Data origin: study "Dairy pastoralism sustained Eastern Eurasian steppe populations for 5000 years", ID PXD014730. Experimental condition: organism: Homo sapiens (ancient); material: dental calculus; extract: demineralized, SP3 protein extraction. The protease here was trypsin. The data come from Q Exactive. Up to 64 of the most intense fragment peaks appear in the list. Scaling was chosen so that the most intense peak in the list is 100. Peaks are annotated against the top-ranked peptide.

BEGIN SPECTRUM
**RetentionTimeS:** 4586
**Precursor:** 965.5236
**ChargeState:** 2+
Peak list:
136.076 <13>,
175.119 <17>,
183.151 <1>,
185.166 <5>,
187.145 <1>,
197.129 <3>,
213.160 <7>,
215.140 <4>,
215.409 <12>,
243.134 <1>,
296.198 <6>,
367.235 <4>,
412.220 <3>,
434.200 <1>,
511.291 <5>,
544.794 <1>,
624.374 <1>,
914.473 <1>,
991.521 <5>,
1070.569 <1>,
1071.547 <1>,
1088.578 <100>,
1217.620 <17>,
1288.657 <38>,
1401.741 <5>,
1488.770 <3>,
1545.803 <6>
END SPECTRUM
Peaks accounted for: {"y_1 +R": 175.119, "y_4 +GSD": 434.200, "y_9": 991.521, "y_10 +P": 1088.578, "y_10++": 544.794, "y_11 +E": 1217.620, "y_12 +A": 1288.657, "y_13 +I": 1401.741, "y_14 +S": 1488.770, "y_15 +G": 1545.803, "b_2 +VL": 213.160, "y_10-H2O": 1070.569, "y_10-NH3": 1071.547, "b_3-H2O": 296.198, "b_4-H2O": 367.235, "b_6-H2O": 511.291, "b_7-H2O": 624.374, "a_2": 185.166, "LT-CO internal": 187.145, "LT-H2O internal": 197.129, "LT internal": 215.140, "imm. Y": 136.076}
Top hit: VLTAGSIAEPPYAILGSDR
Assignment confidence: almost certain, 99%
Mods: none; Molecular formula: C86H140N22O28; Precursor error: +6.2 ppm; Share of listed intensity explained: 93%; Measured neutral mass: 1929.033 Da; Order not fixed by the main ion series: V1-L2, T3-A4, P11-L15, G16-D18